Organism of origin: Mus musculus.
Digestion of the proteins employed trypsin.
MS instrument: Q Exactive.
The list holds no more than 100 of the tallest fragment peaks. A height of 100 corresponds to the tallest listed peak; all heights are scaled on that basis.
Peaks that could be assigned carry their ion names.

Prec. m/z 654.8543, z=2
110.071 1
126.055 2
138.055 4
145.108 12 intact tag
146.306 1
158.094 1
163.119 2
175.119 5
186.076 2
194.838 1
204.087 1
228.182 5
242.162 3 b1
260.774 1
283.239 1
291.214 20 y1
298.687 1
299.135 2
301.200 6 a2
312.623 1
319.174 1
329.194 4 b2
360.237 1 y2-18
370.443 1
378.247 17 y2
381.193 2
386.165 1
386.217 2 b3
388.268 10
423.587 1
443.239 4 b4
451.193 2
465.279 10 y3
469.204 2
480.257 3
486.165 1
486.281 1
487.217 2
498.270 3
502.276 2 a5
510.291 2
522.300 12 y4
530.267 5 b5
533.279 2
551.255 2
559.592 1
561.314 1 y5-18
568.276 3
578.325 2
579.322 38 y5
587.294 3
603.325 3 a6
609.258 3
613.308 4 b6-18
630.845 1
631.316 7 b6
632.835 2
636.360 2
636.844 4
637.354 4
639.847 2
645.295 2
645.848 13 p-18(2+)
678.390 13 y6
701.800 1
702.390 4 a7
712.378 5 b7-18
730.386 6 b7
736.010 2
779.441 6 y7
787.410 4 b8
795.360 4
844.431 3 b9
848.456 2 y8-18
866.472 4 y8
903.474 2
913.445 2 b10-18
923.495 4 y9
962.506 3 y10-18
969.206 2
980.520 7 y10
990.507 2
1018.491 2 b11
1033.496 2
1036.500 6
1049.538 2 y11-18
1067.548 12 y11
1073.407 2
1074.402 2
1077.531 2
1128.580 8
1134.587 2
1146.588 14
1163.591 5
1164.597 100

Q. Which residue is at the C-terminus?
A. Lysine, i.e. K.

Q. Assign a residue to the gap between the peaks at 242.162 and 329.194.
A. For a gap of 87.032, the match is serine (S), with residue mass 87.032.

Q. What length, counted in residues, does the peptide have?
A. Residue count: 12.

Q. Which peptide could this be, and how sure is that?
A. [iTRAQ4plex]-PSGGSTVGGSSK[iTRAQ4plex] (confidence 99%)

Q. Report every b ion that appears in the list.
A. b1, b2, b3, b4, b5, b6, b7, b8, b9 and b11.